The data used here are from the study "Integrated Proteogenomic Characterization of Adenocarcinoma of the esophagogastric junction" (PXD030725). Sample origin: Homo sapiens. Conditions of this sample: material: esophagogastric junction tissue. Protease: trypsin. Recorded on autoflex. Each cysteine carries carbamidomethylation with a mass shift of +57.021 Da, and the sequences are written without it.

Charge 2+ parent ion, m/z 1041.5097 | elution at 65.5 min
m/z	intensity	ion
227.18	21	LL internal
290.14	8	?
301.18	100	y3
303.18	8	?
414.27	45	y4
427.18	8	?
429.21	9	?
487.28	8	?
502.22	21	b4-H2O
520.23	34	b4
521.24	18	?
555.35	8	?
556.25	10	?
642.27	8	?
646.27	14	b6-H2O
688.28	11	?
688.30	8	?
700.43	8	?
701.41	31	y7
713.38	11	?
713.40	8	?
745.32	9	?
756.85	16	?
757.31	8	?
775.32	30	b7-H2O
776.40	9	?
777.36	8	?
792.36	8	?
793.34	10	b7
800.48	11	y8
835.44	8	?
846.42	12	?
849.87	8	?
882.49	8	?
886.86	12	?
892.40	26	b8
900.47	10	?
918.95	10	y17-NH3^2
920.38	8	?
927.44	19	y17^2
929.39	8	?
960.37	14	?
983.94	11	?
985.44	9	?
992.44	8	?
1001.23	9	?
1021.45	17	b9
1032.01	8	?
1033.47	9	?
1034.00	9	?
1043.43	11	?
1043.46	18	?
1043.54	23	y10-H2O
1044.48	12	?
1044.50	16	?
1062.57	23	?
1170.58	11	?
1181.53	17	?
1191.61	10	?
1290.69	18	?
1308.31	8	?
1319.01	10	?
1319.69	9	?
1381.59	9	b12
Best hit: EVYQGSEVECTVSSLLPGK (0.99)
Mass error: +3.0 ppm | Intensity explained: 46% | Bond coverage: 9 of 18 | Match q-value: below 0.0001 | Organism: Homo sapiens | Stretches of unproven order: E1-V2, Y3-Q4, G5-E7, C10-T11, S13-L15, P17-K19